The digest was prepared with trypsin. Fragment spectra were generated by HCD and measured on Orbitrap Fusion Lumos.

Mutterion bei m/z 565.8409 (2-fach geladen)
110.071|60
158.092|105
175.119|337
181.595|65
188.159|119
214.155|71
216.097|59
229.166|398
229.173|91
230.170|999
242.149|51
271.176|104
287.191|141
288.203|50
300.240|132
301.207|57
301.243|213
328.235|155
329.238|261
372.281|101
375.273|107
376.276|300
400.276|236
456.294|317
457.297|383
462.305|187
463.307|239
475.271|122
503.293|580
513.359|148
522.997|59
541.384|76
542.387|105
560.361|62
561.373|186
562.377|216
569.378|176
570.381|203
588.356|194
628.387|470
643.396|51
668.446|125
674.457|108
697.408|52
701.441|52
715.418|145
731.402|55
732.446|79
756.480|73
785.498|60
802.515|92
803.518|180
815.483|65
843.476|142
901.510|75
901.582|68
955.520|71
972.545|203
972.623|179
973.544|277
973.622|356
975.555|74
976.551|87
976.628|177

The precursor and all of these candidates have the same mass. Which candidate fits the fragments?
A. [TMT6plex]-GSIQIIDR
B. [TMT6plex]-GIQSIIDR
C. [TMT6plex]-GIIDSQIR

Answer: C

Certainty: confident, 99%
Peak labels: y1-NH3 at 158.092; y1 at 175.119; intact tag at 230.170; y2-NH3 at 271.176; b1 at 287.191; y2 at 288.203; a2 at 372.281; b2 at 400.276; y4 at 503.293; b3 at 513.359; b4 at 628.387; b5-H2O at 697.408; b5 at 715.418; y6 at 731.402; a6 at 815.483; b6 at 843.476